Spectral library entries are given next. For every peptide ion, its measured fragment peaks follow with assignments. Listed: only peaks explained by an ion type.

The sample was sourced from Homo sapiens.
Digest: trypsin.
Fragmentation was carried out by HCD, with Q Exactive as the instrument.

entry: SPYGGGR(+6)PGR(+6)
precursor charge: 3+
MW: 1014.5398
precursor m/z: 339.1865
            Peak m/z    RelativeIntensity                  ion
            115.0505                   20               int GG
            136.0759                  348               imm. Y
            157.0974                  241                  a2+
            181.1397                   48                  y1+
            185.0923                   84                  b2+
            193.0973                   18            int YG-CO
            221.0927                   29               int YG
            233.1289                  115            int PY-CO
            261.1242                   15               int PY
            297.6808                   10             y6-NH3++
            306.1936                   48                 y6++
            310.1767                  187                y9+++
            318.1876                   23              y3-NH3+
            326.1897                   28             y7-NH3++
            330.1454                   10              b3-H2O+
            334.7033                  564                 y7++
            335.2094                  197                  y3+
            407.7239                   44             y8-NH3++
            416.2358                  999                 y8++
            464.7617                  169                 y9++
            537.3306                   19              y5-NH3+
            594.3532                   44              y6-NH3+
            651.3749                  123              y7-NH3+
            668.4030                   38                  y7+
            831.4539                   11                  y8+
Estimated confidence: secure